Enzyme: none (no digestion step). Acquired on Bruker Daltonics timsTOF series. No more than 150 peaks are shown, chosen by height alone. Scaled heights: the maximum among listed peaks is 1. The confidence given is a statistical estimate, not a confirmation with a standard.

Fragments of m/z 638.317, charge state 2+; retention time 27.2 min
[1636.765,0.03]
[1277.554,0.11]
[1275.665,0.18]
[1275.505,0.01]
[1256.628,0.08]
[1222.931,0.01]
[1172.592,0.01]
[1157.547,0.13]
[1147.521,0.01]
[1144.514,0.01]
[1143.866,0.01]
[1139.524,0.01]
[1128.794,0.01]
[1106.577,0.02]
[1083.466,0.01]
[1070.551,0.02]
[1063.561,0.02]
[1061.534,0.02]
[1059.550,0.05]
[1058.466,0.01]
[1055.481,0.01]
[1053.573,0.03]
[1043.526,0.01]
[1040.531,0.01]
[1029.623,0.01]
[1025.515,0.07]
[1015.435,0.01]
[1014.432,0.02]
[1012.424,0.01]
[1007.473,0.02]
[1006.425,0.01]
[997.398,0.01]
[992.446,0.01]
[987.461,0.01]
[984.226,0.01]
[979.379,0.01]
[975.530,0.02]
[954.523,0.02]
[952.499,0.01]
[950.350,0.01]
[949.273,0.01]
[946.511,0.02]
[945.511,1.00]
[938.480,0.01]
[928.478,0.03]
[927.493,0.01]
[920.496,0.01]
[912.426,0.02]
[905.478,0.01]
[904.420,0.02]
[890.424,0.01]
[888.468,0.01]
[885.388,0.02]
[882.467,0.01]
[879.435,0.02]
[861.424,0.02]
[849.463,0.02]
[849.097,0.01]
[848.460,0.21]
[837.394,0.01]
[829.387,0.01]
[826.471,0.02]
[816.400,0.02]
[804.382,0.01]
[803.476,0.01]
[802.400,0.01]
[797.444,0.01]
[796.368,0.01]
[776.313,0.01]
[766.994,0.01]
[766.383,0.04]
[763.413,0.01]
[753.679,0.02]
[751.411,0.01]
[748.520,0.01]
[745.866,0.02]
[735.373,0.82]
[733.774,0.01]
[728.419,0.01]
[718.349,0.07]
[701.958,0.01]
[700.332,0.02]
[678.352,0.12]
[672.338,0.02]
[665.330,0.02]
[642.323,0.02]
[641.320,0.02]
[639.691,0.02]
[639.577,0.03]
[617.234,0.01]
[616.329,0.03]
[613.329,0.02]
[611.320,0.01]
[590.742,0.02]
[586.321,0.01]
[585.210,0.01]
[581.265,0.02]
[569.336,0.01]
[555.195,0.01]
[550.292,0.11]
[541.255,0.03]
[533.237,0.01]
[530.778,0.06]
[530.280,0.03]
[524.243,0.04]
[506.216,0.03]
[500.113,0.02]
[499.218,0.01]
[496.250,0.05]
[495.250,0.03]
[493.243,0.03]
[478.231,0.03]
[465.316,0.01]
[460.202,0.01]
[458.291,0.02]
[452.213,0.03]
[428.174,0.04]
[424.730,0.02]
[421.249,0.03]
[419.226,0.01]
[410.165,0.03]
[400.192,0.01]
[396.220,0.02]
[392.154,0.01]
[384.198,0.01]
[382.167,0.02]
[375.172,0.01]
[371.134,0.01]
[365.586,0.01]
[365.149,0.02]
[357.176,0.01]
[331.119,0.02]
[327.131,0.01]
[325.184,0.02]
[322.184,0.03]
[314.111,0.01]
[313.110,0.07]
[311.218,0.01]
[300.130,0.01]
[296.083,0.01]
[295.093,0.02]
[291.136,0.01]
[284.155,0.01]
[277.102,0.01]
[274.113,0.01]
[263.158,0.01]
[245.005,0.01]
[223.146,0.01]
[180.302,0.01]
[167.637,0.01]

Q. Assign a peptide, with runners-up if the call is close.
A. ESNPLGQEVFR
Chance of being right: 99%
Other contenders: nothing close

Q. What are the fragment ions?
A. 313.110 (b3-H2O), 314.111 (b3-H2O M+1), 322.184 (y2), 325.184 (internal-NPL), 331.119 (b3), 357.176 (internal-QEV), 396.220 (internal-PLGQ), 410.165 (b4-H2O), 421.249 (y3), 424.730 (y7²⁺), 428.174 (b4), 530.280 (y9²⁺), 541.255 (b5), 550.292 (y4), 678.352 (y5), 718.349 (y6-NH3), 735.373 (y6), 848.460 (y7), 849.463 (y7 M+1), 927.493 (y8-H2O), 928.478 (y8-NH3), 945.511 (y8), 946.511 (y8 M+1), 1059.550 (y9)